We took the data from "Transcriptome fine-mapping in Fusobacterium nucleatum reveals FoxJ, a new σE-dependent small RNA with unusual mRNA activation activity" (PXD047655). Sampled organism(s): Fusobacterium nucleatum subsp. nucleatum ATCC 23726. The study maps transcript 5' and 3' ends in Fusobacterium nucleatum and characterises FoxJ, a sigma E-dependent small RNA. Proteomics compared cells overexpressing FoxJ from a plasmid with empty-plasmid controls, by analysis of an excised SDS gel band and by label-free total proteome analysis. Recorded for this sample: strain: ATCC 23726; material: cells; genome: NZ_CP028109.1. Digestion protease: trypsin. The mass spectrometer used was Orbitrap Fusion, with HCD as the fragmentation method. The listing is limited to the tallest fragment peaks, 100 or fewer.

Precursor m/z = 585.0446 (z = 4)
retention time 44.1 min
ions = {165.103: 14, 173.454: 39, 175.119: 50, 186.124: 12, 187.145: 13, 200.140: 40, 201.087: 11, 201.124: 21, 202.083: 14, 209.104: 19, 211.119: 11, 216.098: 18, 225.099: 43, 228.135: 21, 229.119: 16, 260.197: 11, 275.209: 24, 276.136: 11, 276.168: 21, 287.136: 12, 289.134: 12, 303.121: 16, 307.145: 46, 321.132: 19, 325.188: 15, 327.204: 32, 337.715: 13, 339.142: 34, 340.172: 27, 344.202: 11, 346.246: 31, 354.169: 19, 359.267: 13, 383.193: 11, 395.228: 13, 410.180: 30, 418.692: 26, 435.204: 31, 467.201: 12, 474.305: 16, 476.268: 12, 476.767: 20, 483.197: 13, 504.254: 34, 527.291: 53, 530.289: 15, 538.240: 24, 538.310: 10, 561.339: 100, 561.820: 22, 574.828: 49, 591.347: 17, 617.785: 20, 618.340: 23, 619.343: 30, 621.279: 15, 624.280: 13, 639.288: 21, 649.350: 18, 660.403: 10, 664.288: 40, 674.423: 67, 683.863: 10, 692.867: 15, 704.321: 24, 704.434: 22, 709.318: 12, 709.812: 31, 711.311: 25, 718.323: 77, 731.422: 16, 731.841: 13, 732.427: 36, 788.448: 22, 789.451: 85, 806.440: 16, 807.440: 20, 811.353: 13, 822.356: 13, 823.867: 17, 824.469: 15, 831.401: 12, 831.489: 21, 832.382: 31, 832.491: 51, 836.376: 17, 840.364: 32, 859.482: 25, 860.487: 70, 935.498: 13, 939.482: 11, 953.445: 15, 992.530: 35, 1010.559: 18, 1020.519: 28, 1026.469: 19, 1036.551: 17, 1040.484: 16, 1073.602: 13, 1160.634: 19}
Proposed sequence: NSHAGATSNISHSGNIDLSQAKK
Assignment confidence: almost certain
Modified residues: none
Chemical formula: C95H157N33O36
Calculated mass: 2336.1469 Da
Mass error: +1.0 ppm
Intensity explained: 37%
Bond coverage: 18 of 22
Observed mass: 2336.149 Da
Order not fixed by the main ion series: N1-S2, S8-N9, G14-N15
Explained peaks: 202.083: b_2 | 225.099: b_5-H2O++ | 275.209: y_2 | 287.136: SQA internal | 321.132: b_3-H2O | 337.715: y_6++ | 339.142: b_3 | 346.246: y_3 | 395.228: y_7++ | 410.180: b_4 | 467.201: b_5 | 474.305: y_4 | 538.240: b_6 | 561.339: y_5 | 621.279: b_7-H2O | 624.280: b_13-NH3++ | 639.288: b_7 | 649.350: y_12++ | 674.423: y_6 | 683.863: y_13-H2O++ | 692.867: y_13++ | 709.318: b_15-H2O++ | 709.812: b_15-NH3++ | 718.323: b_15++ | 789.451: y_7 | 822.356: b_9-H2O | 823.867: b_17-NH3++ | 832.382: b_17++ | 840.364: b_9 | 953.445: b_10 | 1040.484: b_11 | 1073.602: y_10 | 1160.634: y_11